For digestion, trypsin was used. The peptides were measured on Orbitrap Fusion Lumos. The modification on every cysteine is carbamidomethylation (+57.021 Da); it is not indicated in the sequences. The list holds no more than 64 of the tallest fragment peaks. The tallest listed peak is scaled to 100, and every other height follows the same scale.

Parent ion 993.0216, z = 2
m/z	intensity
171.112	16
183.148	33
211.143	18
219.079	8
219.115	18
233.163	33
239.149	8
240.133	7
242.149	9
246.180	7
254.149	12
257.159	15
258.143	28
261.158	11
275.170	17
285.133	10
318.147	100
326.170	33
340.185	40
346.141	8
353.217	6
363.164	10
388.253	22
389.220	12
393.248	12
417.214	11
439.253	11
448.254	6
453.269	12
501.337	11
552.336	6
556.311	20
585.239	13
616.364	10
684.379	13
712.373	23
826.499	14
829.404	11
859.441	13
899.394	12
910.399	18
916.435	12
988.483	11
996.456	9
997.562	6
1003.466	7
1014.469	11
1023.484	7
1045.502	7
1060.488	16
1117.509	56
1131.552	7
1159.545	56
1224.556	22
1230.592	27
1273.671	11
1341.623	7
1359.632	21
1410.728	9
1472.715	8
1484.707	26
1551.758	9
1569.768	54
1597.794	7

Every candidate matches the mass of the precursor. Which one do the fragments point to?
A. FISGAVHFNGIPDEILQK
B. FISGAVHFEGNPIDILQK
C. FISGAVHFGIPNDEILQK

Candidate B: FISGAVHFEGNPIDILQK. For the b and y ions, the match counts are 10 for A, 16 for B and 10 for C.

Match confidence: 99%
Ions assigned: y2 = 275.170, y3 = 388.253, y4 = 501.337, y5 = 616.364, y7 = 826.499, y9 = 997.562, y11 = 1273.671, y12 = 1410.728, b2 = 261.158, b7 = 712.373, b8 = 859.441, b9 = 988.483, b10 = 1045.502, b11 = 1159.545, b14 = 1484.707, b15 = 1597.794, y2-H2O = 257.159, y2-NH3 = 258.143, a2 = 233.163, a7 = 684.379, a11 = 1131.552, int(PID) = 326.170, int(PIDI) = 439.253, int(PIDIL) = 552.336
Probable co-eluting peptide: VAM(ox)VPIEIGGSSGTDYFVK, 2+, precursor 993.49. Ions: b2 = 171.112, y2 = 246.180, b3 = 318.147, y3 = 393.248, b4 = 417.214, y4 = 556.311, y7 = 829.404, y8 = 916.435, y9 = 1003.466, y10 = 1060.488, y11 = 1117.509, y12 = 1230.592, y13 = 1359.632, y14 = 1472.715, y15 = 1569.768